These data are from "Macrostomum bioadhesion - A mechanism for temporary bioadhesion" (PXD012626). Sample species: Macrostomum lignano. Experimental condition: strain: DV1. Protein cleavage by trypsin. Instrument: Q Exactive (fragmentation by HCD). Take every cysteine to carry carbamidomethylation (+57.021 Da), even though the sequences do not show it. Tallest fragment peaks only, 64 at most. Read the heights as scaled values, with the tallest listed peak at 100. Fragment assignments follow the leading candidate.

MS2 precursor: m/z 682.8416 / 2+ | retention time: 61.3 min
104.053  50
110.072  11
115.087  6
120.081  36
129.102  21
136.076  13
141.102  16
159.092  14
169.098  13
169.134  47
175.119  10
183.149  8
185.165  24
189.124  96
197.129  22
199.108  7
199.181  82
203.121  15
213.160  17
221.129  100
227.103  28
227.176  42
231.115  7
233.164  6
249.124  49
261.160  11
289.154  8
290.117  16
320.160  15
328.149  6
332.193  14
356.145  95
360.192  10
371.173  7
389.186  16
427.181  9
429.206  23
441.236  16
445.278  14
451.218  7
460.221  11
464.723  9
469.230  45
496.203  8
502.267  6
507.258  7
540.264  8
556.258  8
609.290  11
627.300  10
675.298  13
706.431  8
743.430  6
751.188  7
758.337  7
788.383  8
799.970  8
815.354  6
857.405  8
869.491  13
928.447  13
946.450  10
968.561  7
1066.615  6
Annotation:
104.053 imm(M)
120.081 imm(F)
189.124 y2
221.129 a2
231.115 b2-H2O
249.124 b2
290.117 internal SAM
320.160 b3
356.145 internal PEE
389.186 internal SAMV
427.181 internal APEE
469.230 internal PEEI
556.258 internal PEEIS
627.300 internal PEEISA
675.298 b6
788.383 b7
857.405 b8-H2O
928.447 b9-H2O
946.450 b9
Leading candidate: TFAPEEISAMVLG, almost certain, 99%
Modified residues: none
Theoretical neutral mass: 1363.6694 Da
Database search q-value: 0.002
Measured neutral mass: 1363.669 Da
Cleavage: one end was not made by the enzyme